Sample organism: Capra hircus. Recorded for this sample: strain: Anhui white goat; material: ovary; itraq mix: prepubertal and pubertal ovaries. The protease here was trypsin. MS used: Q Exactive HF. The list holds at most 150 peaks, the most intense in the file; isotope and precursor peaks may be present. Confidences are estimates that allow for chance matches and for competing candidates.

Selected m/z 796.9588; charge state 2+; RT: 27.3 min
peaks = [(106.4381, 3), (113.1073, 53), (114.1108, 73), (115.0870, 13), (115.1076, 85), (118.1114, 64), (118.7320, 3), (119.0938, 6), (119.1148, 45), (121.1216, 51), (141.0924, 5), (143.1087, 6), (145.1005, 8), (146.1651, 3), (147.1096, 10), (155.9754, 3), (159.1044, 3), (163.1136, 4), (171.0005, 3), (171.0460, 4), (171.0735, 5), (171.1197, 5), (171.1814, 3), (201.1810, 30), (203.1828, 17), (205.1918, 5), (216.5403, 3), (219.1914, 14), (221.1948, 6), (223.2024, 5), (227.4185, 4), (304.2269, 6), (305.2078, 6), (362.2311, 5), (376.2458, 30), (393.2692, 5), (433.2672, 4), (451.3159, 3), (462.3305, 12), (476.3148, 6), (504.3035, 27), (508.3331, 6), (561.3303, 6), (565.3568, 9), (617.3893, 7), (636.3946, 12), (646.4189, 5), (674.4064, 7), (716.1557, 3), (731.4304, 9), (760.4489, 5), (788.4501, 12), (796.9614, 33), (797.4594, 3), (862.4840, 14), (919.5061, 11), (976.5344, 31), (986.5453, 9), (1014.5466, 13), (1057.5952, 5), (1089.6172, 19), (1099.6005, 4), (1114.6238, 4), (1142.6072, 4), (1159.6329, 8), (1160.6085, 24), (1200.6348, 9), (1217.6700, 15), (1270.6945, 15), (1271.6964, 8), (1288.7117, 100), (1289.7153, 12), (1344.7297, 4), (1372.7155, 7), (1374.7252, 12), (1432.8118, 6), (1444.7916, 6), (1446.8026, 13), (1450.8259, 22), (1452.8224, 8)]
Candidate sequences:
* [iTRAQ8plex]-AQLGGPE[Carbamidomethyl]AGK[iTRAQ8plex] 60%
Assigned peaks: reporter ion at 115.1076, reporter ion at 114.1108, reporter ion at 118.1114, reporter ion at 113.1073, reporter ion at 121.1216, reporter ion at 119.1148, prec++ at 796.9614, y7 at 976.5344, b1 at 376.2458, b2 at 504.3035, y8 at 1089.6172, y9 at 1217.6700, y5 at 862.4840, b7 at 1014.5466, prec-NH3++ at 788.4501, y6 at 919.5061, b5 at 731.4304, a7 at 986.5453, y9-NH3 at 1200.6348, b3 at 617.3893, b4 at 674.4064, y2 at 508.3331, a2 at 476.3148, cleaved tag at 305.2078, a4 at 646.4189, b9 at 1142.6072, prec++ iso1 at 797.4594, y1 at 451.3159